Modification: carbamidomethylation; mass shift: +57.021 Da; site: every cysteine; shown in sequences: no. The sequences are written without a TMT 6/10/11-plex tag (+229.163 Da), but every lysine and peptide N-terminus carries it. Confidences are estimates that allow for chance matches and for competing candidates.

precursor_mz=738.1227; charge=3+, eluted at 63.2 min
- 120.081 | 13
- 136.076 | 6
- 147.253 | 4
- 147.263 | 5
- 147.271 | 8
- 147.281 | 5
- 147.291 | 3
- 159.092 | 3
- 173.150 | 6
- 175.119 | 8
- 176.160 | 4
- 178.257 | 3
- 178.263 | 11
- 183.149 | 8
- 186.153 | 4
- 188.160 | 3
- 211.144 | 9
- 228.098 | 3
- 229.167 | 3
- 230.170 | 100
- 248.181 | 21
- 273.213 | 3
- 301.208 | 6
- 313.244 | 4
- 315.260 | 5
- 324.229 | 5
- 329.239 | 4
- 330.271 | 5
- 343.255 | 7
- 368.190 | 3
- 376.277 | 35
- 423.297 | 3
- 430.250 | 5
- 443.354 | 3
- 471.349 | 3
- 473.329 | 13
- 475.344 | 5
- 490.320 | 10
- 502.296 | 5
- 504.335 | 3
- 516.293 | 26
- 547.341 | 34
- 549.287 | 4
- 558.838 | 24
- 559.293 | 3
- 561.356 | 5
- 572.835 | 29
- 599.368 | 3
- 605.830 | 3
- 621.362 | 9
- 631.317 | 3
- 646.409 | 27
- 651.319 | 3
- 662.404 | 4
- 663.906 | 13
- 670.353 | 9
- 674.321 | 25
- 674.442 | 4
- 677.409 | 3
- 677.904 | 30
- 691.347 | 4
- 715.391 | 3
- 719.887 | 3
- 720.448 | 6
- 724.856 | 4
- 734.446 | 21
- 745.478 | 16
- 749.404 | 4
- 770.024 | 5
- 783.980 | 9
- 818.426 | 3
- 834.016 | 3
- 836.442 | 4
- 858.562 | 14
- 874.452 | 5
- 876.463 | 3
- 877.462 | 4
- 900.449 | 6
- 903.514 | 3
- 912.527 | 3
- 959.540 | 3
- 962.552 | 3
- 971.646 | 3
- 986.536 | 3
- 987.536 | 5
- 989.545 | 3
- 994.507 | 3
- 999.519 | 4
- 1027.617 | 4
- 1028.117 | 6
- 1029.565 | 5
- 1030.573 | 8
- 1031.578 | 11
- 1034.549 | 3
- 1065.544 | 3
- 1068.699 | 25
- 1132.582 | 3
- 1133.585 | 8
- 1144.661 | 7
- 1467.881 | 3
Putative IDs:
1. AEEDKIPLLVVGNK (near certain)
Mods: only the fixed ones | Calculated mass: 2211.3447 Da | Matched intensity: 57% | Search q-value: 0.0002 | Residues whose order the peaks leave open: none
Fragment assignments: 183.15 internal-IP-28 | 211.14 internal-IP | 230.17 tag ion | 273.21 a1 | 301.21 b1 | 324.23 internal-IPL | 376.28 y1 | 423.30 internal-PLLV | 430.25 b2 | 443.35 internal-KI-28 | 471.35 internal-KI | 490.32 y2 | 516.29 b5^2 | 547.34 y3 | 559.29 b3 | 572.84 b6^2 | 621.36 b7^2 | 646.41 y4 | 674.32 b4 | 677.90 b8^2 | 734.45 b9^2 | 745.48 y5 | 770.02 y10^2 | 783.98 b10^2 | 858.56 y6 | 971.65 y7 | 1031.58 b5 | 1068.70 y8 | 1144.66 b6 | 1467.88 b9

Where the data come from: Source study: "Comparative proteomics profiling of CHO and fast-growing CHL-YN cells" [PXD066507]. Taxon: Cricetulus griseus. The sample: tmt channels: CHO-K1-IgG cells, CHL-YN-IgG cells, lung tissue (triplicates); fraction: 12. Proteins were subjected to digestion with trypsin. Spectra were recorded on Orbitrap Fusion Lumos using HCD fragmentation.